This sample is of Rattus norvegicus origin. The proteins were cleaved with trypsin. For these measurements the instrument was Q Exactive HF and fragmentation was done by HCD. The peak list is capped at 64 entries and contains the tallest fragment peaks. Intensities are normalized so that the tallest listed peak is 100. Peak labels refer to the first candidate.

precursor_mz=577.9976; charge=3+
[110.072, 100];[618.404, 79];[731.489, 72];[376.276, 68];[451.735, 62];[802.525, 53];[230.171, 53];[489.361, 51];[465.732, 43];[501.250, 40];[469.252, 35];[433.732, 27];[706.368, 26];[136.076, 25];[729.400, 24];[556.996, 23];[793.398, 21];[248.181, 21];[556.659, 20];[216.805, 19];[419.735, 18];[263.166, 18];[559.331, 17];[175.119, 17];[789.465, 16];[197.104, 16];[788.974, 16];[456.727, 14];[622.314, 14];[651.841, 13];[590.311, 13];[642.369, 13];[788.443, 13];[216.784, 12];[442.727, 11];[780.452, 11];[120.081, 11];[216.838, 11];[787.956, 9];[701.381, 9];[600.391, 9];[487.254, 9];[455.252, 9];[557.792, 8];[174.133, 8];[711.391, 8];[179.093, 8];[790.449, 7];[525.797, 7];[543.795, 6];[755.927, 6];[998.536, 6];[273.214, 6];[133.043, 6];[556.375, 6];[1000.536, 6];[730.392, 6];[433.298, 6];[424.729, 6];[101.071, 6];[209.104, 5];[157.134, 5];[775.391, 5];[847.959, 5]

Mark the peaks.
110.072 (imm H), 209.104 (internal HA), 230.171 (cleaved tag), 376.276 (y1+), 456.727 (b6-H2O++), 465.732 (b6++), 489.361 (y2+), 501.250 (b7++), 557.792 (b8++), 559.331 (b3+), 600.391 (y3-H2O+), 618.404 (y3+), 622.314 (b9++), 642.369 (b4-CH4SO+), 706.368 (b4+), 729.400 (b5-CH4SO+), 731.489 (y4+), 775.391 (b5-H2O+), 793.398 (b5+), 802.525 (y5+)

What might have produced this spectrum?
(tmt)-ESLM(ox)SHAIELK(tmt) (confidence 99%)

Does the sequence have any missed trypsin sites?
It has none.